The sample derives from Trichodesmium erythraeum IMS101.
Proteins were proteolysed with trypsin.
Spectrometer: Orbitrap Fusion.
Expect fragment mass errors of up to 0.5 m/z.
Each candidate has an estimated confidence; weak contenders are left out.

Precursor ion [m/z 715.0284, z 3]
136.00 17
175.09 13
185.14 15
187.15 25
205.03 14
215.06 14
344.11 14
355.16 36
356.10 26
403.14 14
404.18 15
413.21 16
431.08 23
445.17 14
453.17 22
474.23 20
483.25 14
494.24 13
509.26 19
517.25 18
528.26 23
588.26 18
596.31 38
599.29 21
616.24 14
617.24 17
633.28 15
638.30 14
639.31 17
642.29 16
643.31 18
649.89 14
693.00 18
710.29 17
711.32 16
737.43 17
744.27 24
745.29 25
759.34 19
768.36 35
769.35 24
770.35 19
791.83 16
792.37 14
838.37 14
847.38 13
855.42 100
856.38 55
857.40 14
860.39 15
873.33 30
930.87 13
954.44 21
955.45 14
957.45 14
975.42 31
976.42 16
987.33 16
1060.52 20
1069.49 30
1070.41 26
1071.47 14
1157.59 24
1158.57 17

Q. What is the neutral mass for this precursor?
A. That works out to 2142.063 Da: (m/z − 1.00728) × 3.

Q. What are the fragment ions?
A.
m/z 355.16: y3
m/z 483.25: y4
m/z 596.31: y5
m/z 711.32: y6
m/z 768.36: y7
m/z 855.42: y8
m/z 954.44: y9
m/z 1069.49: y10
m/z 693.00: y13++
m/z 474.23: b5
m/z 759.34: b8
m/z 860.39: b9
m/z 975.42: b10
m/z 838.37: y8-NH3
m/z 957.45: b10-H2O
m/z 642.29: y12++ or b7-H2O
m/z 856.38: y8 13C
m/z 955.45: y9 13C
m/z 976.42: b10 13C

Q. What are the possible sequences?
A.
1) VGIGM[Oxidation]VSVTDVDVSGDLQHAK 99%

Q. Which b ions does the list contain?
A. b5, b8, b9 and b10.

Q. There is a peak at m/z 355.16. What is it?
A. Ion y3 is the peak at m/z 355.16: the last 3 residues (HAK), charge 1+.

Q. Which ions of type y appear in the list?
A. y3, y4, y5, y6, y7, y8, y9, y10 and y13.

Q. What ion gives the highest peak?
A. The peak at m/z 855.42 belongs to y8, i.e. the last 8 residues (SGDLQHAK), charge 1+.